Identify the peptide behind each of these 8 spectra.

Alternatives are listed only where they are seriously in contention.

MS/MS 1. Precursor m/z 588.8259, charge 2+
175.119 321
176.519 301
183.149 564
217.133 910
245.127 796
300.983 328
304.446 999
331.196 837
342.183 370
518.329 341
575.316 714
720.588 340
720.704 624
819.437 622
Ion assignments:
217.133 a2
245.127 b2
331.196 y3
342.183 internal PFP
575.316 y5
819.437 y7
Matches: {"FPLPFPFPSK": "high, 90%"}
Monoisotopic mass: 1175.6379 Da

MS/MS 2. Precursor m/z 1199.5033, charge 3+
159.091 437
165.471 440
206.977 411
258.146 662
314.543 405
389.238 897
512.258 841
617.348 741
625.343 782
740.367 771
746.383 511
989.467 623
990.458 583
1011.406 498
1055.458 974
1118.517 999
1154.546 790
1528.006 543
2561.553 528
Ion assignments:
159.091 immonium W
258.146 y2-H2O
389.238 y3
512.258 b5
617.348 y5
625.343 b6
740.367 b7
746.383 y6
989.467 y9
1118.517 y10
1154.546 b11
Matches: {"HGGFILDEADVDDEYEDEDQWEDGAEDILEK": "high, 90%"}
Monoisotopic mass: 3595.4911 Da

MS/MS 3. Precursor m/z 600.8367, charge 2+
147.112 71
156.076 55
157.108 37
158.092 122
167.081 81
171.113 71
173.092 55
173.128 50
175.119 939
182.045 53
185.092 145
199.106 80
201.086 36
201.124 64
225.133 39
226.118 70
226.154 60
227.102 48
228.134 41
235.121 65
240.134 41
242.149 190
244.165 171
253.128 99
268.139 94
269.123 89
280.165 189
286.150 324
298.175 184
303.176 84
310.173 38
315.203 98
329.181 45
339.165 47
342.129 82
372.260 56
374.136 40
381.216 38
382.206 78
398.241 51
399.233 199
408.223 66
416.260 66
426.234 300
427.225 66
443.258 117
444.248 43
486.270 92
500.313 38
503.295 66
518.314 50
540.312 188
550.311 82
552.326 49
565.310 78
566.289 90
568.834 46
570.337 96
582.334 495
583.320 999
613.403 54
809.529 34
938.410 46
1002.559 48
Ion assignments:
147.112 y1
171.113 a2
199.106 b2
226.154 y2-H2O
244.165 y2
372.260 y3
500.313 y4
518.314 y9-CH4SO++
550.311 y9++
568.834 p-CH4SO++
613.403 y5
1002.559 y8
Matches: {"TPEM(ox)IIQKPK": "high, 90%"}
Monoisotopic mass: 1199.6584 Da

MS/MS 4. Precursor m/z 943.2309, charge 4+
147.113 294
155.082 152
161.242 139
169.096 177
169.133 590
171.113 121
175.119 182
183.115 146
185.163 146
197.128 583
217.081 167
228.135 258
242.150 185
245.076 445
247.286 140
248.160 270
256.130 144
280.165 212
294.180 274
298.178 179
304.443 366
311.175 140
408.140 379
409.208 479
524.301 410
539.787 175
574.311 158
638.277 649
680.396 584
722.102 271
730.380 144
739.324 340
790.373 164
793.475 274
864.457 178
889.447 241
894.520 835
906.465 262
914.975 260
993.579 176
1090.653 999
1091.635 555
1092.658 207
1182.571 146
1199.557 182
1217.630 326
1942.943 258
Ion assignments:
147.113 y1
217.081 a2
245.076 b2
248.160 y2
294.180 internal PPV
408.140 b3
409.208 internal PPVD
524.301 y4
638.277 internal PPVDND
680.396 y6
793.475 y7
894.520 y8
906.465 y25+++
914.975 y17++
993.579 y9
1090.653 y10
Matches: {"EDYFGITNLVEHPAQLNPPVDNDTPVTLGVYLTK": "high, 90%"}
Monoisotopic mass: 3768.8887 Da

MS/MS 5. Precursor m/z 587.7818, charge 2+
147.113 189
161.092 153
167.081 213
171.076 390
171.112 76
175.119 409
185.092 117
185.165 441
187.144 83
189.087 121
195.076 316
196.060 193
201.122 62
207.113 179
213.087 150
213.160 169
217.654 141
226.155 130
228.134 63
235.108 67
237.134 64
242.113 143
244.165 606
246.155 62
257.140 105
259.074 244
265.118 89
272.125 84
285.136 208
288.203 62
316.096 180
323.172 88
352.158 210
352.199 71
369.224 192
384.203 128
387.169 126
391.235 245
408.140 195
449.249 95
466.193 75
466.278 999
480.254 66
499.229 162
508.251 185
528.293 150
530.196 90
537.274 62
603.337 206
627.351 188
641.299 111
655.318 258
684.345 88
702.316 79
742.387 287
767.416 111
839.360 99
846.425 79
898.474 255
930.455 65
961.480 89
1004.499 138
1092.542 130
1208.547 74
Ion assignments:
147.113 y1
213.087 b2-CH4SO
226.155 y2-H2O
244.165 y2
259.074 b2-H2O
272.125 internal GVD
316.096 b3-H2O
352.158 internal DVH
384.203 internal VHF
391.235 y3
499.229 internal DVHF
528.293 y4
530.196 b5-H2O
742.387 y6
898.474 y8
Matches: {"EM(ox)GVDVHFPK": "very high, 99%"}
Monoisotopic mass: 1173.5488 Da

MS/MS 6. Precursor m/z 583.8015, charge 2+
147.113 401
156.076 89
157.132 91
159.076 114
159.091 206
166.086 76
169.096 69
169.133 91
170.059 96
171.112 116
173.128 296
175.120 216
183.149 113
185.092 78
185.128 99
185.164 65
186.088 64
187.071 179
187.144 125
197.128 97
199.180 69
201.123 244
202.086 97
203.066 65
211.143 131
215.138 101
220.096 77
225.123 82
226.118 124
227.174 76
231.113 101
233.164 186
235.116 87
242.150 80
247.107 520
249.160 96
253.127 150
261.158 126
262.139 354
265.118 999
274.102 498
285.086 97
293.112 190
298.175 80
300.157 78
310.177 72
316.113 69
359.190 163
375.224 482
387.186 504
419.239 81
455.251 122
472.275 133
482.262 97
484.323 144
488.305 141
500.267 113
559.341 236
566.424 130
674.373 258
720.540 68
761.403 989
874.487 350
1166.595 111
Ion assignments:
147.113 y1
262.139 y2
265.118 a2
274.102 internal SDA
293.112 b2
300.157 internal DAL
375.224 y3
387.186 internal LSDA
488.305 y4
559.341 y5
674.373 y6
761.403 y7
874.487 y8
1166.595 p
Matches: {"EYLSDALLDK": "very high, 99%"}
Monoisotopic mass: 1165.5867 Da

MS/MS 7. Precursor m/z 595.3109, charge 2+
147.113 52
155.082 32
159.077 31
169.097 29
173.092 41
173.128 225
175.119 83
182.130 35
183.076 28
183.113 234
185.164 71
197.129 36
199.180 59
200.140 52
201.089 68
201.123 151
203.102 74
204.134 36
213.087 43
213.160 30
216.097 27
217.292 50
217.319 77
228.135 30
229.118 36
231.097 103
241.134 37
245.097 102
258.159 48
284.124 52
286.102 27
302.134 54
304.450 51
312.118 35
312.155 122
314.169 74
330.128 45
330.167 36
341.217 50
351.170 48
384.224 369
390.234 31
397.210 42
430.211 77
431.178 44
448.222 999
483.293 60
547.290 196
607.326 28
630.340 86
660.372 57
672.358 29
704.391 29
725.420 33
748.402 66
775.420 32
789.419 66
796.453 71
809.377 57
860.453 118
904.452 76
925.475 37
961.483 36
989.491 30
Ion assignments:
147.113 y1
173.092 internal EA-CO
173.128 a2
183.076 internal EA-H2O
183.113 b2-H2O
185.164 internal IV-CO
197.129 internal VP
201.089 internal EA
201.123 b2
203.102 internal TE-CO
204.134 y2
213.087 internal TE-H2O
213.160 internal IV
231.097 internal TE
245.097 internal PM(ox)
284.124 internal TEA-H2O
302.134 internal TEA
312.118 internal EAE-H2O
312.155 b3-H2O
314.169 internal AEI
330.128 internal EAE
330.167 b3
351.170 y3
384.224 y4-CH4SO
430.211 y4-H2O
431.178 internal TEAE
448.222 y4
483.293 y5-CH4SO
547.290 y5
660.372 y6
725.420 y7-CH4SO
789.419 y7
796.453 y8-CH4SO
860.453 y8
989.491 y9
Matches: {"VTEAEIVPM(ox)GK": "very high, 99%"}
Monoisotopic mass: 1188.6060 Da

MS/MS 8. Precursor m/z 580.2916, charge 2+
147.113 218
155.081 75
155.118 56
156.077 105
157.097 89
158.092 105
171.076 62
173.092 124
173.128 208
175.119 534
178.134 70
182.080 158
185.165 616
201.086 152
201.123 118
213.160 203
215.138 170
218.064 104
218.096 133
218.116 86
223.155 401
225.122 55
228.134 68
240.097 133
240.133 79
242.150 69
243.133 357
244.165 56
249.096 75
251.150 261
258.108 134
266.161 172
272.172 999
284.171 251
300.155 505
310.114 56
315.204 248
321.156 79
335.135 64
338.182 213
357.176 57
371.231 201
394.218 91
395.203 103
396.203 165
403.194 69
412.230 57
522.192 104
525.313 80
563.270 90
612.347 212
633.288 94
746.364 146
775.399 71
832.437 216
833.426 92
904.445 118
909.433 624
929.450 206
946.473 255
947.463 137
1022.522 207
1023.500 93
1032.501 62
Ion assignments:
158.092 y1-NH3
175.119 y1
223.155 a2
251.150 b2
396.203 b3-H2O
633.288 y5
746.364 y6
909.433 y7
1022.522 y8
Matches: {"HLYLAEEER": "very high, 99%"}
Monoisotopic mass: 1158.5669 Da

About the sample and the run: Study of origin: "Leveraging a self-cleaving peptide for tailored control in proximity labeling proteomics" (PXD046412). The sample under study is from Homo sapiens. Peptides were produced with trypsin as the protease. Instrument used: Q Exactive HF. Where isotope peaks gave a fragment's charge, it was converted to its singly charged m/z.